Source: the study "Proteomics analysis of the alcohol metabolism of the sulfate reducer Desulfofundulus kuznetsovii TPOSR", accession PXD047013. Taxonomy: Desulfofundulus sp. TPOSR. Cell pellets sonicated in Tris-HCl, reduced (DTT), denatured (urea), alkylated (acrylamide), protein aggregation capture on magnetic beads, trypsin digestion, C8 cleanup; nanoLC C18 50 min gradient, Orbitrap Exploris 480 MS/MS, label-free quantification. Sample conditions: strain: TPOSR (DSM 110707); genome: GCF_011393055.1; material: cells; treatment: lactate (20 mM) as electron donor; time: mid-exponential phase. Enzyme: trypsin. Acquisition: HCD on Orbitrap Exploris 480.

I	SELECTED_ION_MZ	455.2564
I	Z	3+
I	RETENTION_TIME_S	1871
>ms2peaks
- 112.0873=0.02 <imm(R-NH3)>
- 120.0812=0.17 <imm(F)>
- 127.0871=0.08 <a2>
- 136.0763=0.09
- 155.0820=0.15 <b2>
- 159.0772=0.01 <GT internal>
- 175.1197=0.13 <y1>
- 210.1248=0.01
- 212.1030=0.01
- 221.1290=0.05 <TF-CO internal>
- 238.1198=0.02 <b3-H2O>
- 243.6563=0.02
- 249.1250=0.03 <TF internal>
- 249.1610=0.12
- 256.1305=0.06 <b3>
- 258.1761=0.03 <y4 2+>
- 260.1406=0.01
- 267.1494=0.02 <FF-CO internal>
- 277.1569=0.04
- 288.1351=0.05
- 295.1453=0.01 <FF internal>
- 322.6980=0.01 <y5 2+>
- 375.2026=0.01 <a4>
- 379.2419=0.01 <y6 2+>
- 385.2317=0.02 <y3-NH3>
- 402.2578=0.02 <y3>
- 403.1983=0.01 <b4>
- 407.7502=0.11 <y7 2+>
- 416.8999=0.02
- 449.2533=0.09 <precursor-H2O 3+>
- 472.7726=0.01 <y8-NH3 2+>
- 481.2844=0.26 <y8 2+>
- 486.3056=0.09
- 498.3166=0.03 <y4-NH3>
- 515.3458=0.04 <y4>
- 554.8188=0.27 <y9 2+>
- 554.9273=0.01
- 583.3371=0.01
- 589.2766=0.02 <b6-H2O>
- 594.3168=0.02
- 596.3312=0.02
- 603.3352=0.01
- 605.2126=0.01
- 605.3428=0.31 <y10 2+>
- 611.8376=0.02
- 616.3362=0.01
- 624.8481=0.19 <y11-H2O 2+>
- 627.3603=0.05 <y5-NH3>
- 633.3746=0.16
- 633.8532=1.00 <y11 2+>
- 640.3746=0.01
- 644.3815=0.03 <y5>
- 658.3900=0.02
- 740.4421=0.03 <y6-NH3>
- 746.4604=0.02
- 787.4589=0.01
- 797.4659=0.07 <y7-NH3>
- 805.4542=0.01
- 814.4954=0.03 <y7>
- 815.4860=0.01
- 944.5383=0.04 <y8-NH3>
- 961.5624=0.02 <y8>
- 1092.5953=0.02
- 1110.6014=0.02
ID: PGTFFGLEIARR
Match confidence: 0.99
Next best: none in contention
Formula: C63H98N18O16
Precursor error: +4.8 ppm
Matched intensity: 80%
Backbone bonds with an ion: 10 of 11
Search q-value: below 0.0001
Measured neutral mass: 1362.747 Da
Stretches of unproven order: A10-R11